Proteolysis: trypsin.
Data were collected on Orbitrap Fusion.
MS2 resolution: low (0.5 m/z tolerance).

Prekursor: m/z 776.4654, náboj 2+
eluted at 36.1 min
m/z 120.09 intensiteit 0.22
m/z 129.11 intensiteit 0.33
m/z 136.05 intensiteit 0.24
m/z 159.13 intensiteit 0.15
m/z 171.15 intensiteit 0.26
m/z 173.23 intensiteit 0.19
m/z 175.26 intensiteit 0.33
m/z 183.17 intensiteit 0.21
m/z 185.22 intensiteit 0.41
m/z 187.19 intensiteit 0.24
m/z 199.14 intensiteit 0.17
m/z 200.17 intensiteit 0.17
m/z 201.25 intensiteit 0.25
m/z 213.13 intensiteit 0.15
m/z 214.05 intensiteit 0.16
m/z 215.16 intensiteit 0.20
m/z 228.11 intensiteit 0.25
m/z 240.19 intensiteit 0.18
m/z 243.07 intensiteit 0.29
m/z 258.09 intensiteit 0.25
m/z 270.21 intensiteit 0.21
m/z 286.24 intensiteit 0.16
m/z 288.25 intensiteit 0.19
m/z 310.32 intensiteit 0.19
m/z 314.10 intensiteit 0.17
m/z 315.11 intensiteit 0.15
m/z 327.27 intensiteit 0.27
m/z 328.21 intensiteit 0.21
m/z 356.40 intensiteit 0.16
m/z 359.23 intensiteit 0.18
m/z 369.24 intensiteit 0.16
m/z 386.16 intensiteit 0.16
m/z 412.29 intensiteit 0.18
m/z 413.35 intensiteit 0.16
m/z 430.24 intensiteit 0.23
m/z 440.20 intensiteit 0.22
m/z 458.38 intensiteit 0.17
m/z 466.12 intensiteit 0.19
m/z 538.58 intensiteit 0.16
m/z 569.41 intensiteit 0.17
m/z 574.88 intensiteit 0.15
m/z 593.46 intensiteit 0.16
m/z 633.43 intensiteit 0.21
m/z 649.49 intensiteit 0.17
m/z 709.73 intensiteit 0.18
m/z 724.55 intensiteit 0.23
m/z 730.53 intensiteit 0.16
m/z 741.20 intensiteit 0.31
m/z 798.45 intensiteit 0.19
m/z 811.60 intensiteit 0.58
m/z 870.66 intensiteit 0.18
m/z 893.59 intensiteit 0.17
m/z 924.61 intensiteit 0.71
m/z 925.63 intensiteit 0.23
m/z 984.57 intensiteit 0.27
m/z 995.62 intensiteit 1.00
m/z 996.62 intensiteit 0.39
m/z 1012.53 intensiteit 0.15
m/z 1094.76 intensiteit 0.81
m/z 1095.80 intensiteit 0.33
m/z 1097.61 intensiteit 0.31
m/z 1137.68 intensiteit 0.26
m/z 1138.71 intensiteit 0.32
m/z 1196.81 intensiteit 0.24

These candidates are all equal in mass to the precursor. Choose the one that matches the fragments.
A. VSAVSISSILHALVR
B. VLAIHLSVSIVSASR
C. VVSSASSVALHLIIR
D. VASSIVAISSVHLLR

D fits best.

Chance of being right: 99%
Identified fragments: 171.15 (b2), 175.26 (y1), 240.19 (b3-18), 258.09 (b3), 270.21 (y2-18), 288.25 (y2), 327.27 (b4-18), 430.24 (a5), 440.20 (b5-18), 458.38 (b5), 538.58 (y4), 724.55 (y6), 811.60 (y7), 924.61 (y8), 925.63 (y8 isotope), 995.62 (y9), 996.62 (y9 isotope), 1094.76 (y10), 1095.80 (y10 isotope)